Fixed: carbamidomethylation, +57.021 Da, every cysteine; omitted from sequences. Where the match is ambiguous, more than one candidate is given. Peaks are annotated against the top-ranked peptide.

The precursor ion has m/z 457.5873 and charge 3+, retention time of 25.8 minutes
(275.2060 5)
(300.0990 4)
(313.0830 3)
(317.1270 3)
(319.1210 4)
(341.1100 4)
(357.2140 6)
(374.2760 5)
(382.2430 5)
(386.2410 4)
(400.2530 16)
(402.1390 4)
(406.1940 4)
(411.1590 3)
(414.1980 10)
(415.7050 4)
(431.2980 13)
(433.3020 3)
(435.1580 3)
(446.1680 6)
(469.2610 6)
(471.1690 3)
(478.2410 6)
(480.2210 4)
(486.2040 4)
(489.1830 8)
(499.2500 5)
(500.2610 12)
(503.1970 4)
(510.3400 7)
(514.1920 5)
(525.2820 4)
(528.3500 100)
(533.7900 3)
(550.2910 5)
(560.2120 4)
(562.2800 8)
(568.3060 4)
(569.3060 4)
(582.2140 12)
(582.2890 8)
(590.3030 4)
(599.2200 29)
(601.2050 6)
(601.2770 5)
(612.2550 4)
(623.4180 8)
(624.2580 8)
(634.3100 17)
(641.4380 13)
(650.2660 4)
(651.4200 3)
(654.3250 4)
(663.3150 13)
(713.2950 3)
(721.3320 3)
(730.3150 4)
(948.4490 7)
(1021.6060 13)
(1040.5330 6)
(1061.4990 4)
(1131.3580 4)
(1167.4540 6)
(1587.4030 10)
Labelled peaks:
y_2 275.2060
internal MAN 317.1270
y_3 374.2760
internal PGVK 382.2430
y_4 431.2980
b_4 446.1680
y_5 528.3500
b_5 560.2120
b_6-H2O 599.2200
y_6 641.4380
b_7-NH3 713.2950
b_7 730.3150
Ranking: {"EMANNGLIPGVKK": "confident"}
Elemental formula: C59H103N17O18S | Share of listed intensity explained: 38% | Bond coverage: 7 of 12 | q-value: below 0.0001 | Protein match: Small ribosomal subunit protein uS14 (rpsN, A5FN08) | Organism: Flavobacterium johnsoniae | Measured neutral mass: 1369.740 Da

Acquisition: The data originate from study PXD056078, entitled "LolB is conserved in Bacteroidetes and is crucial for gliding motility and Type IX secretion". This one is from Flavobacterium johnsoniae. Protease: trypsin. Mass spectrometer: timsTOF Pro.